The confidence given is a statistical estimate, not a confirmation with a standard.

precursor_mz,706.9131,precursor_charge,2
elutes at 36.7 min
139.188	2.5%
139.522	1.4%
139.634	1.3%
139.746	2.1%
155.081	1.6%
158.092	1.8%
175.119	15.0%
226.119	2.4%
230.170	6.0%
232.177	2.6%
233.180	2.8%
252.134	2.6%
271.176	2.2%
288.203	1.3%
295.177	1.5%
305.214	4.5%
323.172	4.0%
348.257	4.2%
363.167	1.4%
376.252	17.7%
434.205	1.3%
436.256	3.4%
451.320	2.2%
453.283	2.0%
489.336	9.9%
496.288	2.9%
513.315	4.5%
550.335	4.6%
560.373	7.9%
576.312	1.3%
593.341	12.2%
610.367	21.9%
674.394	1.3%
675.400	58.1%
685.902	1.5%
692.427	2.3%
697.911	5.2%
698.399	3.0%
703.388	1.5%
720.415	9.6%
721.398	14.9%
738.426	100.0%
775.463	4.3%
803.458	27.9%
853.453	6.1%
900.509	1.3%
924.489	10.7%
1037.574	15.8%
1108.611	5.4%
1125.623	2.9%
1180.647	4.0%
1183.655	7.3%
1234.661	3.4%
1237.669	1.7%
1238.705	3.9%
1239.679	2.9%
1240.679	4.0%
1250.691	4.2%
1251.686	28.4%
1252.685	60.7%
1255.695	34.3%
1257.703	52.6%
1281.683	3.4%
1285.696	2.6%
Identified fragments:
175.119 y1
288.203 y2
513.315 y5
610.367 y6
738.426 y7
853.453 y8
924.489 y9
1037.574 y10
376.252 b1
489.336 b2
560.373 b3
675.400 b4
803.458 b5
900.509 b6
1125.623 b9
1238.705 b10
158.092 y1-NH3
271.176 y2-NH3
496.288 y5-NH3
593.341 y6-NH3
721.398 y7-NH3
348.257 a1
775.463 a5
697.911 precursor-H2O^2
698.399 precursor-NH3^2
155.081 int(PG)
226.119 int(QP)
252.134 int(PPG)
323.172 int(QPP)
436.256 int(PPGAL)
305.214 cleaved tag
Peptide: [+304.2071]-ALADQPPGALR - 99%
Calculated monoisotopic mass: 1411.8108 Da | Intensity explained: 59% | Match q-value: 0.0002 | From protein: Ncbp2 antisense 2 (head to head) (Ncbp2as2, A0A0J9YTR2) | Protein's organism: Mus musculus | Residues whose order the peaks leave open: P7-A9

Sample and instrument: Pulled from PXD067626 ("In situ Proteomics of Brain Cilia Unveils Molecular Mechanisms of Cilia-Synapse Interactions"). Species sampled: Mus musculus. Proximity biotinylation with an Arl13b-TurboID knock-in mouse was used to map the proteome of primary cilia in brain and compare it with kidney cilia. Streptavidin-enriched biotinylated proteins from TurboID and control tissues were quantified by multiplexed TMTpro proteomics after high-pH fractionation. Conditions of this sample: extract: streptavidin-enriched biotinylated proteins; fraction: fraction 5. The protease here was trypsin. MS2 fragmentation method: HCD.